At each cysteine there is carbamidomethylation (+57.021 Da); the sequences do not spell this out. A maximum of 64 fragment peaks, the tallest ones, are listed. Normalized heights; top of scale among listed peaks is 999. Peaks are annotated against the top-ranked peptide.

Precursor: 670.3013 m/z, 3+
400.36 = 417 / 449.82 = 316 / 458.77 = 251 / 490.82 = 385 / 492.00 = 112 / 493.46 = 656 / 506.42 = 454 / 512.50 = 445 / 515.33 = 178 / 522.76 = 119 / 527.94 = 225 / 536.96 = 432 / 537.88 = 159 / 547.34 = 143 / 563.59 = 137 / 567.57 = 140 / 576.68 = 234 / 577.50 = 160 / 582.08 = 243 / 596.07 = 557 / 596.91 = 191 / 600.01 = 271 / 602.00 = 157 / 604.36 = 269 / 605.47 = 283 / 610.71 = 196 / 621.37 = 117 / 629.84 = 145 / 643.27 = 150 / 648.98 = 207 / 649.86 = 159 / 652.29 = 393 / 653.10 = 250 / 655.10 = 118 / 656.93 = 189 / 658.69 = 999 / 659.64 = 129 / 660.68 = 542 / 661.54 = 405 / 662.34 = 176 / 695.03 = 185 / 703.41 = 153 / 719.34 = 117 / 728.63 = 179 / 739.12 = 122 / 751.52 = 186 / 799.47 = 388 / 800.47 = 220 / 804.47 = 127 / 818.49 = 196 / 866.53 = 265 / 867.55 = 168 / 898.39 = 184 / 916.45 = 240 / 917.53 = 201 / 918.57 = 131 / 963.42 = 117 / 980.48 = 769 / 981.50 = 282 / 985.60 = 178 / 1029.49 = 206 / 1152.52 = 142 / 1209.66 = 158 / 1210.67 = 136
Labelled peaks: 604.36 is y5; 751.52 is y6 +M(ox); 866.53 is y7 +D; 980.48 is y8 +N; 490.82 is y8^2+; 547.34 is y9^2+ +L; 655.10 is y11^2+ +NT; 916.45 is b8; 458.77 is b8^2+; 1029.49 is b9 +L; 515.33 is b9^2+; 629.84 is b11^2+ +ND; 703.41 is b12^2+ +M(ox); 804.47 is b14^2+ +SD; 963.42 is y8-NH3; 898.39 is b8-H2O; 449.82 is b8-H2O^2+; 506.42 is b9-H2O^2+; 867.55 is y7 13C; 981.50 is y8 13C
Possible peptides:
1. THVMMTNTLNDM(ox)SDLNR 0.99
PTMs: oxidation on M12; Monoisotopic mass: 2007.8812 Da; Mass error: +0.4 ppm; Intensity explained: 31%; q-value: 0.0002; Protein: Flagellar associated protein (CHLRE_12g487700v5, A0A2K3D2B3); Residues: 86-102; Organism: Chlamydomonas reinhardtii; Observed mass: 2007.882 Da; Residues the ladder does not order: T1-T6, N7-T8, S13-D14, L15-R17

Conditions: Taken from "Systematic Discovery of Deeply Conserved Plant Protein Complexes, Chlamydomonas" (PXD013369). The analysed material came from Chlamydomonas reinhardtii. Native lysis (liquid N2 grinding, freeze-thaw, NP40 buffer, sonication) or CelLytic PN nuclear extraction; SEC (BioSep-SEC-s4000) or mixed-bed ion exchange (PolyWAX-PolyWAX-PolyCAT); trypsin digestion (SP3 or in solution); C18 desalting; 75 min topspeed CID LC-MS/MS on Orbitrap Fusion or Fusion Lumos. Conditions of this sample: run type: fraction series; strain: UTEX 2337 (cell wall-less); material: whole cells; extract: nuclear extract (CelLytic PN kit); method: size exclusion fractionation (BioSep-SEC-s4000), Orbitrap Fusion; fraction: 27. Proteolytic enzyme: trypsin. Fragment tolerance: 0.5 m/z.